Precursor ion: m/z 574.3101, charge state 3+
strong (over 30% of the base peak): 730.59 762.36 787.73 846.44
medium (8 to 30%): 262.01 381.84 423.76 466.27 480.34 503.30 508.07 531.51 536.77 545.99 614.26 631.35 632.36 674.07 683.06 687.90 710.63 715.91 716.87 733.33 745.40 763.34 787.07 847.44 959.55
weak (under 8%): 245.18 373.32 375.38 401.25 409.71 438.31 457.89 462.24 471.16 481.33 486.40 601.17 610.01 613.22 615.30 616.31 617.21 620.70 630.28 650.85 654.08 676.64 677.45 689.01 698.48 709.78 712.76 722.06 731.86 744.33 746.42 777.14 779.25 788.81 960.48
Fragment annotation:
262.01 → y2 +NE
503.30 → y4 +KI
631.35 → y5 +Q
762.36 → y6 +M
381.84 → y6²⁺
438.31 → y7²⁺ +I
733.33 → b7
846.44 → b8 +L
423.76 → b8²⁺
959.55 → b9 +I
480.34 → b9²⁺
545.99 → b10²⁺ +M
610.01 → b11²⁺ +Q
674.07 → b12²⁺ +K
730.59 → b13²⁺ +I
787.73 → b14²⁺ +N
614.26 → y5-NH3
744.33 → y6-H2O
745.40 → y6-NH3
536.77 → b10-H2O²⁺
615.30 → y5-NH3 M+1
632.36 → y5 M+1
763.34 → y6 M+1
847.44 → b8 M+1
960.48 → b9 M+1
Matches: {"KTTSLSDLIMQKINE": "99%"}
Modifications: none | Error: +0.5 ppm | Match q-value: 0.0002 | Organism: Schizosaccharomyces pombe

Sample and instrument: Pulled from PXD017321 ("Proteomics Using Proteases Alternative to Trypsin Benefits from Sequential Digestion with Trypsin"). Organism: Schizosaccharomyces pombe OY26. Instrument: LTQ Orbitrap Elite; fragmentation: CID. MS2 resolution: low (0.5 m/z tolerance).